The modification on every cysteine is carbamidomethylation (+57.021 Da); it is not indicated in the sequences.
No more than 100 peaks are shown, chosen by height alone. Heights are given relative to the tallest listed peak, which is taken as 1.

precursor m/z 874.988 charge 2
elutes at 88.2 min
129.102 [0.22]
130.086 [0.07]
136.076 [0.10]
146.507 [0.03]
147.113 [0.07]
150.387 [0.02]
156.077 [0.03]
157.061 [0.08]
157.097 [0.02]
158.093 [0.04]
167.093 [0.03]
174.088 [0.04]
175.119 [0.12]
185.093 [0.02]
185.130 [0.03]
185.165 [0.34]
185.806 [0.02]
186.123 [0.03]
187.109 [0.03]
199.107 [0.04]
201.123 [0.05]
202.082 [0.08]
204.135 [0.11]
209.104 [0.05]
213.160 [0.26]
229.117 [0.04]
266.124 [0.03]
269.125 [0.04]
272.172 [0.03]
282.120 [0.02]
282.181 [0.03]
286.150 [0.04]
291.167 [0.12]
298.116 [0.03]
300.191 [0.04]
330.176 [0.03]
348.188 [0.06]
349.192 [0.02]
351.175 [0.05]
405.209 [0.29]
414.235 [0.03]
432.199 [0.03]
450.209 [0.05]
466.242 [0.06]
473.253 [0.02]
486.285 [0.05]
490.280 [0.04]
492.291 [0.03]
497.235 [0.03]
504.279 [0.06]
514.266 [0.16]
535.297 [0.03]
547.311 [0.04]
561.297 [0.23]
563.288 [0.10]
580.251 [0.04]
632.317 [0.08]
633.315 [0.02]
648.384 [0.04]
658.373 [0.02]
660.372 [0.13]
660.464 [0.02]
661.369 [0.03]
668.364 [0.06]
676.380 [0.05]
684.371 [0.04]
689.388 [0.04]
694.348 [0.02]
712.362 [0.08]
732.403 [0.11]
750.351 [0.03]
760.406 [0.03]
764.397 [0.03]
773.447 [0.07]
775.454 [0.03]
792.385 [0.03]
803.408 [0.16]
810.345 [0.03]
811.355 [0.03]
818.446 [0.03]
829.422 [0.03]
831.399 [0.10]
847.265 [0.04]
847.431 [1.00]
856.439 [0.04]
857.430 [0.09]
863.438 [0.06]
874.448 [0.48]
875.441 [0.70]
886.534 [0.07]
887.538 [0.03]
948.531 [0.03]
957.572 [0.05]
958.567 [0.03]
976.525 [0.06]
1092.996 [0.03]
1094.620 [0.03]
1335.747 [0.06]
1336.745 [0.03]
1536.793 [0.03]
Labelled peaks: y1 +K 147.113 | y2 +G 204.135 | y3 +S 291.167 | y4 +G 348.188 | y5 +G 405.209 | y6 +V 504.279 | y7 +G 561.297 | y8 +V 660.372 | y9 +L 773.447 | y10 +L 886.534 | y11 +A 957.572 | y12 +H 1094.620 | y15 +PSG 1335.747 | y15(2+) 668.364 | y17 +SN 1536.793 | y18(2+) +V 818.446 | b2 +IV 213.160 | b3 +S 300.191 | b4 +N 414.235 | b8 792.385 | b9 +A 863.438 | b10 +L 976.525 | y1-H2O 129.102 | y1-NH3 130.086 | y2-H2O 186.123 | y2-NH3 187.109 | y4-H2O 330.176 | y17-NH3(2+) 760.406 | b3-H2O 282.181 | a2 185.165 | a10 948.531 | int. GGS 202.082 | int. GHA 266.124 | int. SGH 282.120 | int. PSGHA 450.209 | y4 13C 349.192 | y10 13C 887.538 | y11 13C 958.567 | y15 13C 1336.745
ID: IVSNPSGHALLVGVGGSGK 99%
Modifications: none
Theoretical neutral mass: 1747.9581 Da
Matched intensity: 38%
Bond coverage: 16 of 18
Precursor neutral mass: 1747.961 Da
Stretches of unproven order: P5-G7

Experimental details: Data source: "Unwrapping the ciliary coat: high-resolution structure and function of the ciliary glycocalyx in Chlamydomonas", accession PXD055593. This one is from Chlamydomonas reinhardtii. The sample: strain: M32; genotype: wild type; material: isolated cilia. Enzyme: trypsin. Recorded with HCD fragmentation (instrument: Q Exactive HF).